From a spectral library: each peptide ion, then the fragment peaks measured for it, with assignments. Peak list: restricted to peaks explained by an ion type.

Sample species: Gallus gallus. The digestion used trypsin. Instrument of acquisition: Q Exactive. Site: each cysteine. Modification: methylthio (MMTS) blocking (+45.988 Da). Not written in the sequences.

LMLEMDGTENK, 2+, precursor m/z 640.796
(104.053,11) imm(M), (129.101,38) y1-H2O
(130.085,10) y1-NH3, (147.113,21) y1
(217.137,100) a2, (245.134,56) b2
(261.153,21) y2, (374.173,6) internal-MLE
(390.201,8) y3, (403.150,4) internal-DGTE
(491.249,5) y4, (530.258,4) y5-H2O
(548.269,26) y5, (663.297,18) y6
(776.320,4) y7-H2O, (794.335,36) y7
(905.367,13) y8-H2O, (923.377,34) y8
(1018.452,6) y9-H2O, (1036.462,48) y9
(1167.497,10) y10
Posterior probability: 99%

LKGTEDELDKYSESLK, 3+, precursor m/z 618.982
(129.102,100) y1-H2O, (136.076,8) imm(Y)
(147.110,22) y1, (347.229,4) y3
(581.289,10) y15+++, (663.828,3) y11++
(726.369,11) y6, (798.375,7) b14++
(807.380,33) y14++, (854.463,5) y7
(871.431,8) y15++, (969.485,8) y8
(1082.570,5) y9
Posterior probability: 99%

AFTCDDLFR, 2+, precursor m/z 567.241
(120.081,100) imm(F), (191.118,37) a2
(221.127,3) internal-FT-CO, (231.115,2) internal-FT-H2O
(249.123,3) internal-FT, (305.161,3) y2-NH3
(322.188,4) y2, (435.272,12) y3
(550.300,10) y4, (665.323,10) y5
(814.322,14) y6, (915.369,28) y7
Posterior probability: 99%

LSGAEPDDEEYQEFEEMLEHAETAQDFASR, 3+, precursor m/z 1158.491
(102.056,7) imm(E), (110.072,7) imm(H)
(120.081,5) imm(F), (136.076,5) imm(Y)
(145.061,3) internal-SG, (173.128,4) a2
(175.120,8) y1, (183.110,3) b2-H2O
(185.093,3) internal-PD-CO, (213.087,3) internal-PD
(216.099,12) internal-SGA, (231.059,2) internal-DD
(240.134,13) b3-H2O, (245.127,2) y2-NH3
(262.150,2) y2, (292.129,2) internal-YQ
(329.182,10) b4, (333.188,3) y3
(345.141,19) internal-SGAE, (360.102,2) internal-DDE
(458.222,9) b5, (480.257,15) y4
(586.199,8) internal-PDDEE, (595.281,5) y5
(616.787,8) y11++, (723.337,5) y6
(749.259,5) internal-PDDEEY, (794.376,7) y7
(895.426,11) y8, (1024.463,12) y9
(1070.461,14) y18++, (1095.504,19) y10
(1125.983,9) y19-NH3++, (1216.024,24) y20++
(1232.565,23) y11, (1280.536,15) y21++
(1345.070,15) y22++, (1361.586,10) y12
(1402.572,12) y23++, (1460.088,9) y24++
(1474.669,6) y13, (1499.612,21) y25-H2O++
(1508.600,100) y25++, (1605.707,6) y14
Posterior probability: 99%